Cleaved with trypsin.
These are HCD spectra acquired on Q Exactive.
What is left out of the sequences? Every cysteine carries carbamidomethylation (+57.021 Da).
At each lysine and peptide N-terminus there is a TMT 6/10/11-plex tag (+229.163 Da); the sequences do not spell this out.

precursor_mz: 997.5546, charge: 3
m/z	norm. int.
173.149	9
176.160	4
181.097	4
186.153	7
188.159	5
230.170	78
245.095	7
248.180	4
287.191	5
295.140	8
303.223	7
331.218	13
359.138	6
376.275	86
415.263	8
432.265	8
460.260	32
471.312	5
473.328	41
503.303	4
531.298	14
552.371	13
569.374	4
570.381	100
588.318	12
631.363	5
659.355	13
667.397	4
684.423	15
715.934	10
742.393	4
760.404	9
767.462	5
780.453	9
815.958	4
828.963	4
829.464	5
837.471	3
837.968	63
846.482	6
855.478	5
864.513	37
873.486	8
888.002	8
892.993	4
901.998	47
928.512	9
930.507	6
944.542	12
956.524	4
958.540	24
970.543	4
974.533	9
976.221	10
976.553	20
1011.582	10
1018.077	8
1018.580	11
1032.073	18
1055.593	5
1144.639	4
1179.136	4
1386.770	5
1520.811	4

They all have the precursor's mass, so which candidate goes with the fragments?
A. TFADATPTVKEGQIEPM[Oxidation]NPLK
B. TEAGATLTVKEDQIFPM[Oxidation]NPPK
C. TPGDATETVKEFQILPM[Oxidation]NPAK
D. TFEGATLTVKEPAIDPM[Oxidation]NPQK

Option: B; peptide: TEAGATLTVKEDQIFPM[Oxidation]NPPK.

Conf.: confident, 99%
Annotation:
- 376.275: y(1)
- 473.328: y(2)
- 570.381: y(3)
- 684.423: y(4)
- 928.512: y(6)
- 331.218: b(1)
- 460.260: b(2)
- 531.298: b(3)
- 588.318: b(4)
- 659.355: b(5)
- 760.404: b(6)
- 873.486: b(7)
- 974.533: b(8)
- 715.934: b(10)++
- 780.453: b(11)++
- 837.968: b(12)++
- 901.998: b(13)++
- 958.540: b(14)++
- 1032.073: b(15)++
- 552.371: y(3)-H2O
- 667.397: y(4)-NH3
- 767.462: y(5)-CH4SO
- 864.513: y(6)-CH4SO
- 1011.582: y(7)-CH4SO
- 742.393: b(6)-H2O
- 855.478: b(7)-H2O
- 956.524: b(8)-H2O
- 1055.593: b(9)-H2O
- 828.963: b(12)-H2O++
- 892.993: b(13)-H2O++
- 303.223: a(1)
- 432.265: a(2)
- 503.303: a(3)
- 631.363: a(5)
- 976.221: p-CH4SO+++
- 245.095: internal PM[Oxidation]
- 359.138: internal PM[Oxidation]N
- 230.170: intact tag
- 829.464: b(12)-H2O++ isotope
- 976.553: p-CH4SO+++ isotope